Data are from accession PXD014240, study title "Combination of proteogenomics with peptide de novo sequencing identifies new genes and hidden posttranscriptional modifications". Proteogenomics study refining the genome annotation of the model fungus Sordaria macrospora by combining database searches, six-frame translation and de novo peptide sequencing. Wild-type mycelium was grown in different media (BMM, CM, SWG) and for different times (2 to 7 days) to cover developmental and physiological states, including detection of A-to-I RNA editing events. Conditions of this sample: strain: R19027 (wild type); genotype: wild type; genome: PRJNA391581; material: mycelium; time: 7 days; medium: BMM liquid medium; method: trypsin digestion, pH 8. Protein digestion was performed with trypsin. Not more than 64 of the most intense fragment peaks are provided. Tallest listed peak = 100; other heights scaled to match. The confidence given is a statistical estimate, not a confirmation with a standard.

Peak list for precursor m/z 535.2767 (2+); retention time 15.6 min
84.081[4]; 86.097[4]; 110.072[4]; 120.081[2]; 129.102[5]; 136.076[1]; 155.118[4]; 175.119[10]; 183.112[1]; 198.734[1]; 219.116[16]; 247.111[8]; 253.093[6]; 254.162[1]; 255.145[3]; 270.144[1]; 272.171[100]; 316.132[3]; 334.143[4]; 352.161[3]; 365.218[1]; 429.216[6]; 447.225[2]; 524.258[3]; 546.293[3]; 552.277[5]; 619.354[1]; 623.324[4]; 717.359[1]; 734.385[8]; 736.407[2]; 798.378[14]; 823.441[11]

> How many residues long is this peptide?
The peptide has 9 residues.

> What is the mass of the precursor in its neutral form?
The m/z less the proton mass (1.00728), all multiplied by 2, is 1068.539 Da.

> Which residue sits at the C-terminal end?
R, that is, arginine.

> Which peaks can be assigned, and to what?
* 175.119 = y1
* 272.171 = y2
* 524.258 = y4
* 623.324 = y5
* 736.407 = y6
* 823.441 = y7
* 247.111 = b2
* 334.143 = b3
* 447.225 = b4
* 546.293 = b5
* 798.378 = b7
* 254.162 = y2-H2O
* 255.145 = y2-NH3
* 183.112 = b2-CH4SO
* 270.144 = b3-CH4SO
* 316.132 = b3-H2O
* 429.216 = b4-H2O
* 619.354 = b6-CH4SO
* 734.385 = b7-CH4SO
* 219.116 = a2
* 253.093 = internal-HD
* 352.161 = internal-VHD
* 86.097 = immonium L/I
* 110.072 = immonium H

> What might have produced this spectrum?
M[Oxidation]VSLVHDPR
Match confidence: 0.99

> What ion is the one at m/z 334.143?
m/z 334.143 corresponds to b3, i.e. the first 3 residues (MVS), charge 1+.